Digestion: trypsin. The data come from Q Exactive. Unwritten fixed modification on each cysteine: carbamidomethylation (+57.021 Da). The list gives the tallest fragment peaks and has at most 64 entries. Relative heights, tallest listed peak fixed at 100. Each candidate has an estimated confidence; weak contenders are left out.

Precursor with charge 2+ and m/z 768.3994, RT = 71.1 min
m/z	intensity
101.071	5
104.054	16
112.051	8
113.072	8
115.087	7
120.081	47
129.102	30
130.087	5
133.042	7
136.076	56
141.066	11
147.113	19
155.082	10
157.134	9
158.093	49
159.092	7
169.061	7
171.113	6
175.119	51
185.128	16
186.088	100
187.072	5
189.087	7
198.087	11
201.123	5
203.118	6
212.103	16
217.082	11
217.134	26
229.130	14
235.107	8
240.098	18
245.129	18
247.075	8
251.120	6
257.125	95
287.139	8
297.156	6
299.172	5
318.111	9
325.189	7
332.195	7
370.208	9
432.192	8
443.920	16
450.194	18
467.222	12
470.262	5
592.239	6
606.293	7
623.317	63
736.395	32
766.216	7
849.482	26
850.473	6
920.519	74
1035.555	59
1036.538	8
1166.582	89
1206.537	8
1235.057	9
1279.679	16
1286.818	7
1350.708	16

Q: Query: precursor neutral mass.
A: Using (m/z − 1.00728) × 2, the mass is 1534.784 Da.

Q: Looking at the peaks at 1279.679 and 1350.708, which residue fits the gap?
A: A residue mass of 71.037, that of alanine (A), matches the observed gap of 71.029.

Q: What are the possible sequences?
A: NAALMDALIGVYER, probability 99%

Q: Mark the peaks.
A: 104.054 immonium M | 136.076 immonium Y | 157.134 int(AL-CO) | 158.093 a2 | 169.061 b2-NH3 | 171.113 int(IG) | 175.119 y1 | 185.128 int(AL) | 186.088 b2 | 187.072 int(DA) | 229.130 a3 | 240.098 b3-NH3 | 245.129 int(LM) | 247.075 int(MD) | 257.125 b3 | 287.139 y2-NH3 | 318.111 int(MDA) | 370.208 b4 | 450.194 y3-NH3 | 467.222 y3 | 606.293 y5-NH3 | 623.317 y5 | 736.395 y6 | 849.482 y7 | 920.519 y8 | 1035.555 y9 | 1166.582 y10 | 1279.679 y11 | 1350.708 y12